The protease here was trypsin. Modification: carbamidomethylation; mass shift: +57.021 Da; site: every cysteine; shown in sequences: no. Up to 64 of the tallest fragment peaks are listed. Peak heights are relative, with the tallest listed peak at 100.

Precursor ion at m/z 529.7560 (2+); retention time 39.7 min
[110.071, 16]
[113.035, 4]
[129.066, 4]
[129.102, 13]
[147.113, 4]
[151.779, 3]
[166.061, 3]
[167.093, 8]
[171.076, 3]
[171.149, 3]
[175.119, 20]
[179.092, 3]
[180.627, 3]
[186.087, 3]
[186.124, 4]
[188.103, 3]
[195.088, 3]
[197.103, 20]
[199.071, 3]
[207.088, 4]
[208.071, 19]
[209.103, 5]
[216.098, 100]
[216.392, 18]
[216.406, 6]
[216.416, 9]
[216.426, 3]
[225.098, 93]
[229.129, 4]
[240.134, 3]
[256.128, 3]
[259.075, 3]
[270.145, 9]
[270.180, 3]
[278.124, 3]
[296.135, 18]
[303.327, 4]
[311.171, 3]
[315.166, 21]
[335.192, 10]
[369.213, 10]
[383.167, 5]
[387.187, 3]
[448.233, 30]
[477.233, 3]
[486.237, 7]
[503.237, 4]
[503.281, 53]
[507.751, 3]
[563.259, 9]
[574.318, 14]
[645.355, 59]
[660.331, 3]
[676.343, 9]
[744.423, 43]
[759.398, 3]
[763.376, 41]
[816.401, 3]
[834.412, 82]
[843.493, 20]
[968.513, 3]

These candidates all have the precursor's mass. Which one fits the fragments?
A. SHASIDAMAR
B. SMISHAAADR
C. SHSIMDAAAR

The answer is A. The b and y ions that match come to 10 for A, 2 for B and 4 for C.

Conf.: near certain, 99%
Peak identities:
  175.119 y_1
  448.233 y_4
  563.259 y_5
  676.343 y_6
  763.376 y_7
  834.412 y_8
  486.237 y_9++
  225.098 b_2
  296.135 b_3
  383.167 b_4
  229.129 y_2-NH3
  816.401 y_8-H2O
  477.233 y_9-H2O++
  207.088 b_2-H2O
  278.124 b_3-H2O
  197.103 a_2
  209.103 internal HA
  387.187 internal ASID
  110.071 imm. H